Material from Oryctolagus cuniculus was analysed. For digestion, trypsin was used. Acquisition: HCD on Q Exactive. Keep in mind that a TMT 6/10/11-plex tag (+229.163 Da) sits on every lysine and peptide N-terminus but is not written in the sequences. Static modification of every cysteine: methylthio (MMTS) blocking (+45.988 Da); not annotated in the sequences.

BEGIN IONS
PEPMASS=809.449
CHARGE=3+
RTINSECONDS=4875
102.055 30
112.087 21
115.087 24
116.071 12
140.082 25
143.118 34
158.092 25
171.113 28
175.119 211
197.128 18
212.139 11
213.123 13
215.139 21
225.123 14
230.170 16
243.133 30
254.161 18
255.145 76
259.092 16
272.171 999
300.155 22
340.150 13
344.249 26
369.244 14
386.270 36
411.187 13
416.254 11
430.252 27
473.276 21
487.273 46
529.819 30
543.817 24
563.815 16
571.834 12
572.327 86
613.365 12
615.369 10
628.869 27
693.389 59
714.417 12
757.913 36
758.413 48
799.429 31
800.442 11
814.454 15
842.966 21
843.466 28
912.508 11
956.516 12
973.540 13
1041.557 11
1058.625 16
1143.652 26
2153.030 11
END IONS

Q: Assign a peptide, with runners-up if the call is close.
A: {"RPFTQNLGLEELGIELDPR": 0.99}

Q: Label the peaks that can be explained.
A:
mz,ion
175.12,y1
272.17,y2
799.43,y7
912.51,y8
1041.56,y9
386.27,b1
430.25,b5^2
973.54,b6
487.27,b6^2
543.82,b7^2
1143.65,b8
572.33,b8^2
628.87,b9^2
693.39,b10^2
757.91,b11^2
814.45,b12^2
842.97,b13^2
158.09,y1-17
254.16,y2-18
255.15,y2-17
613.37,b3-17
714.42,b4-17
956.52,b6-17
563.82,b8-17^2
143.12,int. LG-28
171.11,int. LG
215.14,int. LE-28
225.12,int. LE-18
243.13,int. LE
259.09,int. EE
300.16,int. GLE
102.06,imm(E)
112.09,imm(R-17)
230.17,intact tag
758.41,b11^2 13C
843.47,b13^2 13C

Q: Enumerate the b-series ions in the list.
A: b1, b5, b6, b7, b8, b9, b10, b11, b12 and b13.